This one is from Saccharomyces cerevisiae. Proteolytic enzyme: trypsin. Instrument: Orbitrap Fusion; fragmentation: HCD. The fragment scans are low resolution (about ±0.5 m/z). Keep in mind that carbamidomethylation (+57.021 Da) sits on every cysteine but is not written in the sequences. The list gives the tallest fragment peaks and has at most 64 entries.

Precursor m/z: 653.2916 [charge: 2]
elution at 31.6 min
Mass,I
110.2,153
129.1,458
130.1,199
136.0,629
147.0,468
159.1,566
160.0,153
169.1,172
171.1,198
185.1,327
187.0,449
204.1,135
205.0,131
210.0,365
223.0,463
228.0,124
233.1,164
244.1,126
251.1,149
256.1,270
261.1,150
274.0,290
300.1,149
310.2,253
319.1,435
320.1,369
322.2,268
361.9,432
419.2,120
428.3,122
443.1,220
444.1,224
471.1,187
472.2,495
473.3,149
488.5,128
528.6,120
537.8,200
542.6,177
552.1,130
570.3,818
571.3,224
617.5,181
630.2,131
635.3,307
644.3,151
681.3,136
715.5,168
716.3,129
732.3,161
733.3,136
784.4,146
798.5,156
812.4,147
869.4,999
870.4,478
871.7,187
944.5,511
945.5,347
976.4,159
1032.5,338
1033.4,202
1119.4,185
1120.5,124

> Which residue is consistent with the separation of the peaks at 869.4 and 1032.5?
A residue mass of 163.1, that of tyrosine (Y), matches the observed gap of 163.1.

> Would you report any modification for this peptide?
No.

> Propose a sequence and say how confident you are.
  DASYGNQPYYK (99%)

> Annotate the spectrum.
mz,ion
147.0,y1
310.2,y2
570.3,y4
812.4,y6
869.4,y7
1032.5,y8
1119.4,y9
187.0,b2
274.0,b3
129.1,y1-H2O
681.3,y5-NH3
169.1,b2-H2O
256.1,b3-H2O
419.2,b4-H2O
159.1,a2
644.3,parent-H2O++
136.0,immonium Y
571.3,y4 isotope
870.4,y7 isotope
1033.4,y8 isotope
1120.5,y9 isotope

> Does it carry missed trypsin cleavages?
There are none.

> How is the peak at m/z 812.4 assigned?
m/z 812.4 is y6: the last 6 residues (NQPYYK), charge 1+.